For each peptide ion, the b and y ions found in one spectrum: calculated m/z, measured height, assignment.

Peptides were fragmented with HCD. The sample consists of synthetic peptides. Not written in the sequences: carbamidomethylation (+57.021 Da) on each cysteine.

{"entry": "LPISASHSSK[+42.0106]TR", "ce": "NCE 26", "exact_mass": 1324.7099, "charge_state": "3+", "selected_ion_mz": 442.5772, "peaks": [[175.119, 2, "y1"], [211.144, 22, "b2"], [379.201, 8, "y6(2+)"], [422.717, 8, "y7(2+)"], [458.236, 7, "y8(2+)"], [501.752, 100, "y9(2+)"], [533.304, 10, "y4"], [558.294, 76, "y10(2+)"], [606.820, 81, "y11(2+)"], [620.336, 25, "y5"], [757.395, 7, "y6"], [844.427, 8, "y7"], [1002.496, 10, "y9"]]}

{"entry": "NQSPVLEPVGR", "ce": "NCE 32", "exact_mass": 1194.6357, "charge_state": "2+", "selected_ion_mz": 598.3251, "peaks": [[175.119, 3, "y1"], [232.140, 2, "y2"], [243.109, 43, "b2"], [330.141, 15, "b3"], [428.262, 31, "y4"], [433.758, 8, "y8(2+)"], [477.274, 2, "y9(2+)"], [557.304, 15, "y5"], [670.388, 22, "y6"], [769.457, 9, "y7"], [866.509, 100, "y8"], [953.541, 55, "y9"]]}

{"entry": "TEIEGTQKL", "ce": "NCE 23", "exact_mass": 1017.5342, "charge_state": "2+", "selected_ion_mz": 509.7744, "peaks": [[132.102, 5, "y1"], [231.098, 88, "b2"], [260.197, 8, "y2"], [344.182, 16, "b3"], [388.255, 2, "y3"], [394.729, 13, "y7(2+)"], [444.227, 7, "b8(2+)"], [459.251, 2, "y8(2+)"], [473.224, 10, "b4"], [489.303, 2, "y4"], [530.246, 2, "b5"], [546.325, 27, "y5"], [631.293, 2, "b6"], [675.367, 46, "y6"], [759.352, 6, "b7"], [788.451, 100, "y7"], [887.447, 4, "b8"], [917.494, 5, "y8"]]}

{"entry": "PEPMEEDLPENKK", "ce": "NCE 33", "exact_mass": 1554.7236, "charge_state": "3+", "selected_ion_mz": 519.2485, "peaks": [[147.113, 9, "y1"], [227.103, 36, "b2"], [275.208, 6, "y2"], [308.177, 47, "y5(2+)"], [324.155, 5, "b3"], [364.719, 10, "y6(2+)"], [389.251, 12, "y3"], [422.232, 1, "y7(2+)"], [455.196, 12, "b4"], [486.753, 1, "y8(2+)"], [518.293, 10, "y4"], [551.275, 2, "y9(2+)"], [584.238, 17, "b5"], [615.346, 100, "y5"], [616.795, 5, "y10(2+)"], [665.321, 38, "y11(2+)"], [713.281, 7, "b6"], [728.430, 11, "y6"], [828.308, 28, "b7"], [843.457, 8, "y7"], [941.392, 2, "b8"], [972.500, 5, "y8"], [1101.542, 9, "y9"], [1232.583, 4, "y10"]]}

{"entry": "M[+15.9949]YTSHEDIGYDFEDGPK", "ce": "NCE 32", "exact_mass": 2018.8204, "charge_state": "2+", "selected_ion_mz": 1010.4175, "peaks": [[244.166, 28, "y2"], [301.187, 100, "y3"], [311.106, 25, "b2"], [416.214, 28, "y4"], [545.257, 8, "y5"], [692.325, 35, "y6"], [761.328, 31, "y13(2+)"], [765.287, 7, "b6"], [804.844, 8, "y14(2+)"], [807.352, 9, "y7"], [855.368, 19, "y15(2+)"], [880.314, 19, "b7"], [970.415, 7, "y8"], [1027.437, 56, "y9"], [1140.521, 28, "y10"], [1255.548, 32, "y11"], [1384.590, 38, "y12"], [1521.649, 6, "y13"], [1608.681, 7, "y14"]]}

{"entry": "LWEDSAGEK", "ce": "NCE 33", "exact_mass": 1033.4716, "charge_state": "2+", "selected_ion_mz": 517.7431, "peaks": [[147.113, 6, "y1"], [276.155, 4, "y2"], [300.171, 16, "b2"], [333.177, 15, "y3"], [404.214, 8, "y4"], [461.201, 2, "y8(2+)"], [491.246, 23, "y5"], [606.273, 27, "y6"], [735.316, 100, "y7"], [921.395, 40, "y8"]]}

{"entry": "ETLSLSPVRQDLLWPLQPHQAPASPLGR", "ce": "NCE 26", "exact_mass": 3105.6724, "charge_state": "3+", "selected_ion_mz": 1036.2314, "peaks": [[175.119, 5, "y1"], [442.277, 8, "y4"], [517.281, 10, "y10(2+)"], [529.309, 3, "y5"], [565.807, 60, "y11(2+)"], [629.836, 4, "y12(2+)"], [631.330, 3, "b6"], [670.364, 10, "b12(2+)"], [697.399, 43, "y7"], [726.906, 14, "b13(2+)"], [734.905, 81, "y14(2+)"], [768.436, 30, "y8"], [819.946, 13, "b14(2+)"], [827.944, 19, "y15(2+)"], [868.473, 9, "b15(2+)"], [884.486, 3, "y16(2+)"], [896.495, 21, "y9"], [941.028, 9, "y17(2+)"], [989.044, 4, "b17(2+)"], [1033.554, 9, "y10"], [1106.100, 7, "b19(2+)"], [1111.611, 3, "b10"], [1130.607, 100, "y11"], [1170.129, 14, "b20(2+)"], [1205.647, 17, "b21(2+)"], [1226.638, 11, "b11"], [1238.682, 7, "y22(2+)"], [1258.665, 13, "y12"], [1282.198, 5, "y23(2+)"], [1289.693, 5, "b23(2+)"], [1339.722, 7, "b12"], [1452.806, 31, "b13"], [1468.802, 29, "y14"], [1638.885, 42, "b14"], [1849.022, 4, "b16"], [1977.080, 15, "b17"]]}

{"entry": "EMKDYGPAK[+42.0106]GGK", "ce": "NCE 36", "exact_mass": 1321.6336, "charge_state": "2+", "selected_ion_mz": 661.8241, "peaks": [[147.113, 21, "y1"], [204.134, 9, "y2"], [261.156, 54, "y3"], [389.185, 6, "b3"], [431.261, 45, "y4"], [502.298, 8, "y5"], [504.212, 9, "b4"], [531.783, 30, "y10(2+)"], [599.351, 53, "y6"], [656.373, 100, "y7"], [819.436, 65, "y8"], [934.463, 70, "y9"], [1062.558, 24, "y10"]]}

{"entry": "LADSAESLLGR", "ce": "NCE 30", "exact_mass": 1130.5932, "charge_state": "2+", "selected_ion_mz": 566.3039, "peaks": [[175.119, 4, "y1"], [185.128, 41, "b2"], [232.140, 12, "y2"], [300.155, 19, "b3"], [345.224, 11, "y3"], [387.187, 6, "b4"], [458.225, 5, "b5"], [458.309, 8, "y4"], [545.341, 31, "y5"], [587.267, 2, "b6"], [674.383, 47, "y6"], [745.420, 32, "y7"], [832.452, 36, "y8"], [947.479, 100, "y9"], [1018.516, 35, "y10"]]}

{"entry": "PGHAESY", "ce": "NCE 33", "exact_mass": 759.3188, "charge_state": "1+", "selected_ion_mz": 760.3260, "peaks": [[182.081, 3, "y1"], [269.113, 7, "y2"], [292.140, 100, "b3"], [363.178, 72, "b4"], [469.193, 3, "y4"], [492.220, 64, "b5"], [579.252, 36, "b6"], [606.252, 42, "y5"], [663.273, 15, "y6"]]}

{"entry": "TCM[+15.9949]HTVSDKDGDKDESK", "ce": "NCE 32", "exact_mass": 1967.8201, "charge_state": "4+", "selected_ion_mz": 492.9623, "peaks": [[147.113, 29, "y1"], [234.145, 80, "y2"], [262.086, 25, "b2"], [273.594, 16, "b4(2+)"], [303.658, 12, "y5(2+)"], [324.117, 13, "b5(2+)"], [361.172, 6, "y6(2+)"], [363.187, 18, "y3"], [389.682, 49, "y7(2+)"], [408.518, 7, "y11(3+)"], [447.196, 25, "y8(2+)"], [475.223, 10, "y13(3+)"], [478.214, 31, "y4"], [511.243, 40, "y9(2+)"], [520.909, 14, "y14(3+)"], [536.221, 7, "b14(3+)"], [546.180, 12, "b4"], [568.757, 16, "y10(2+)"], [569.921, 43, "y15(3+)"], [606.309, 17, "y5"], [608.245, 6, "b16(3+)"], [612.273, 100, "y11(2+)"], [623.265, 84, "y16(3+)"], [647.228, 7, "b5"], [661.807, 43, "y12(2+)"], [682.266, 6, "b12(2+)"], [712.331, 28, "y13(2+)"], [721.336, 8, "y6"], [746.314, 10, "b13(2+)"], [778.358, 28, "y7"], [780.860, 17, "y14(2+)"], [893.385, 33, "y8"], [1223.539, 5, "y11"]]}

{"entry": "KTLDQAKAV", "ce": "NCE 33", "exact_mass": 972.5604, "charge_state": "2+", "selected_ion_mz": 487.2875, "peaks": [[118.086, 26, "y1"], [189.123, 85, "y2"], [230.150, 19, "b2"], [317.218, 41, "y3"], [343.234, 15, "b3"], [388.255, 19, "y4"], [428.748, 74, "b8(2+)"], [458.261, 30, "b4"], [516.314, 22, "y5"], [586.320, 15, "b5"], [631.341, 33, "y6"], [657.357, 100, "b6"], [744.425, 52, "y7"], [785.452, 48, "b7"], [845.473, 67, "y8"]]}